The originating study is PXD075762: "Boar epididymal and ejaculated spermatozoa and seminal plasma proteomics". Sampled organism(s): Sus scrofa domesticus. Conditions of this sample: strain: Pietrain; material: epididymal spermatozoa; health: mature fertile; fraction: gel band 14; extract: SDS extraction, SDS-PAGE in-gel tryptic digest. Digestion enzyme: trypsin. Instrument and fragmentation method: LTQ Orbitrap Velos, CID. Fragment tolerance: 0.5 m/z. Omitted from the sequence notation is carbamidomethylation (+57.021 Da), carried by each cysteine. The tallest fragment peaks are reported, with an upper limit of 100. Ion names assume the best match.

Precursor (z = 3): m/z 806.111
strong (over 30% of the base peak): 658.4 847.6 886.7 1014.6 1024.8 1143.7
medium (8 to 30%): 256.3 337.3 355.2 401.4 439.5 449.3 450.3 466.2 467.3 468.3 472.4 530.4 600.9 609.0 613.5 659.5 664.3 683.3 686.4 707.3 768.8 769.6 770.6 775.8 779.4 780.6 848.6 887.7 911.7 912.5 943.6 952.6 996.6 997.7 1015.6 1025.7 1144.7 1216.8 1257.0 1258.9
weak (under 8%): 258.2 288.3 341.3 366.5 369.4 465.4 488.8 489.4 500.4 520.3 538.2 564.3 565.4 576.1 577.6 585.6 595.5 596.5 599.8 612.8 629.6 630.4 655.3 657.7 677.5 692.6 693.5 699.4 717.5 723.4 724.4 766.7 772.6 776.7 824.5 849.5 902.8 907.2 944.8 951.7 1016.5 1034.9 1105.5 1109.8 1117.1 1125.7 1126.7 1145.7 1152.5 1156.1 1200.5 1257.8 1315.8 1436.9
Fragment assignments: 489.4 -> y5 | 943.6 -> y8 | 1014.6 -> y9 | 1315.8 -> y11 | 658.4 -> y11^2 | 439.5 -> y11^3 | 847.6 -> y15^2 | 911.7 -> y16^2 | 1024.8 -> y18^2 | 768.8 -> y21^3 | 256.3 -> b3 | 369.4 -> b4 | 466.2 -> b5 | 595.5 -> b6 | 723.4 -> b7 | 1216.8 -> b12 | 609.0 -> b12^2 | 996.6 -> y9-H2O | 997.7 -> y9-NH3 | 472.4 -> y8^2 or y5-NH3 | 944.8 -> y8 13C | 1015.6 -> y9 13C
Proposed sequence: LAALPEKPPAIDWAYYKATVAK
Certainty: 0.99
Lower-ranked matches: nothing close
Mods: none
Calculated mass: 2415.3202 Da
Explained intensity: 36%
Bonds covered: 11 of 21
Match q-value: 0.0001
Observed mass: 2415.311 Da